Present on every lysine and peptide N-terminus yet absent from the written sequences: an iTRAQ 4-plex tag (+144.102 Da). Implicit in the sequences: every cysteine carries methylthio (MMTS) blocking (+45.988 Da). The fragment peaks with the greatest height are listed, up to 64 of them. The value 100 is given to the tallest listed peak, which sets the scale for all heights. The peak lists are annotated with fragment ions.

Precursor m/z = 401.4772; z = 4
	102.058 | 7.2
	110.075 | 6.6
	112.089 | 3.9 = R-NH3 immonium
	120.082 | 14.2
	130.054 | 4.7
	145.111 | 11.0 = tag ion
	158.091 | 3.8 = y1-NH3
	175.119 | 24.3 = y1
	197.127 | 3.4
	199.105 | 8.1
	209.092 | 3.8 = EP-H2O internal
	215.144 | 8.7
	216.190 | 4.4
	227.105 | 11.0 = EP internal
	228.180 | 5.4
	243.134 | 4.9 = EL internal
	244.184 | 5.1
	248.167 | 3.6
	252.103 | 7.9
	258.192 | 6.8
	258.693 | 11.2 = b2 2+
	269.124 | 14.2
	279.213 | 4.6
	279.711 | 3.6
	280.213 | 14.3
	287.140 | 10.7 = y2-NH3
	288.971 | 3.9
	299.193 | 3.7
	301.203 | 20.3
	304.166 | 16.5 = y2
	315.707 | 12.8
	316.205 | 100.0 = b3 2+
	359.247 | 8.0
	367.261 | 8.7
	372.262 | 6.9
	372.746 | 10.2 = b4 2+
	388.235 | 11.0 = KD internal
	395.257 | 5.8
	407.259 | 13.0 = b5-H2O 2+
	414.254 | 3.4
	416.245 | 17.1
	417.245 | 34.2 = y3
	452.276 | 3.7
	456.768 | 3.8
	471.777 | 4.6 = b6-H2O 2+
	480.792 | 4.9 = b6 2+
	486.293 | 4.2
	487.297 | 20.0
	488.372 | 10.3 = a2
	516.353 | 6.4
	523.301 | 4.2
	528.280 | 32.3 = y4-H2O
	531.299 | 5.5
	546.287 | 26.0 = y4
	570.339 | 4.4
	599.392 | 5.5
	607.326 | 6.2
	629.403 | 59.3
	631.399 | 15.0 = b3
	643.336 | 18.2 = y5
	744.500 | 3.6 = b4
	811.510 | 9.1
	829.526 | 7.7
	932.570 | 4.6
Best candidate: VKDISEPELER 99%
Chemical formula: C64[13C]6H119N17[15N]2O23; Error: -4.4 ppm; Matched intensity: 52%; Protein match: Small ribosomal subunit protein uS13 (rpsM, B5EM96); Position in protein: 45-55; Protein's organism: Acidithiobacillus ferrooxidans; Observed mass: 1601.880 Da

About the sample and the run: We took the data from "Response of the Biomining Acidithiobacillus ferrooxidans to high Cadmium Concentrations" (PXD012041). Taxon: Acidithiobacillus ferrooxidans ATCC 53993. The sample: strain: ATCC 53993; material: cells; itraq mix: control (114), adapted to 100 mM CdSO4 (115), 60 min shock in 75 mM CdSO4 (116). The digest was prepared with trypsin. For these measurements the instrument was TripleTOF 5600.